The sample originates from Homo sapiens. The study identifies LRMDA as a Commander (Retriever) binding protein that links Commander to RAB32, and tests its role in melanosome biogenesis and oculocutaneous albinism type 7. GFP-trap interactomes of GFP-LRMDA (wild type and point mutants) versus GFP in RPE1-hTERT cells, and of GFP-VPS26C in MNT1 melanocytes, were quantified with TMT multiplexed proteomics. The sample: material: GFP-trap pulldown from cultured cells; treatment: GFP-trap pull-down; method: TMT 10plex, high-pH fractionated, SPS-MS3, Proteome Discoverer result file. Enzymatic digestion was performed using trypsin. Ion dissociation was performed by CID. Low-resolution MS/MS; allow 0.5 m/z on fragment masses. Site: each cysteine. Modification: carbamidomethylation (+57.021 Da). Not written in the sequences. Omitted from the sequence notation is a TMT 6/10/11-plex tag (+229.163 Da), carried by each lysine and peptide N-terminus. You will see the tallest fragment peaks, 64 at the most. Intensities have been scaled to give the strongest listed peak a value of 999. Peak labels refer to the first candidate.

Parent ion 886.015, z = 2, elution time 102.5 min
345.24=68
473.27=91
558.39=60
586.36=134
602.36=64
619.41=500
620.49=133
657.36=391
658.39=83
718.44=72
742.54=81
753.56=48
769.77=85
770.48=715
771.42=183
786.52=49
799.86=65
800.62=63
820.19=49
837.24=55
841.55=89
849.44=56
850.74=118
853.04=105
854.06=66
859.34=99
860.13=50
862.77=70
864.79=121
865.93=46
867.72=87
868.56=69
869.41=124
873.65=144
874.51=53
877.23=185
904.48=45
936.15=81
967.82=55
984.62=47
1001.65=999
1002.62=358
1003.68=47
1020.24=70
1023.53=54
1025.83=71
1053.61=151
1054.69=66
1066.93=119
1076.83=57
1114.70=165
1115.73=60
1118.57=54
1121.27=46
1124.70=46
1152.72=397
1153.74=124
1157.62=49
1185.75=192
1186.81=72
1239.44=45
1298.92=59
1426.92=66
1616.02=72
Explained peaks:
- y5+, 619.41
- y6+, 718.44
- y7+, 904.48
- y8+, 1001.65
- y9+, 1114.70
- y10+, 1185.75
- y11+, 1298.92
- y12+, 1426.92
- b1+, 345.24
- b2+, 473.27
- b3+, 586.36
- b4+, 657.36
- b5+, 770.48
- b6+, 867.72
- b7+, 1053.61
- b8+, 1152.72
- y5-NH3+, 602.36
- y8-NH3+, 984.62
- b5-NH3+, 753.56
- a3+, 558.39
- a5+, 742.54
- a8+, 1124.70
- precursor-H2O++, 877.23
- y5+ iso1, 620.49
- b4+ iso1, 658.39
- b5+ iso1, 771.42
- y8+ iso1, 1002.62
- b7+ iso1, 1054.69
- y9+ iso1, 1115.73
- b8+ iso1, 1153.74
- y10+ iso1, 1186.81
Suggested sequence: DQLALPWVPPHLR, confident, 99%
Mods: only the fixed ones; Chemical formula: C81[13C]4H132N21[15N]O19; Monoisotopic mass: 1770.0144 Da; Explained intensity: 71%; Organism: Homo sapiens; Neutral mass: 1770.015 Da; Residues the ladder does not order: P9-R13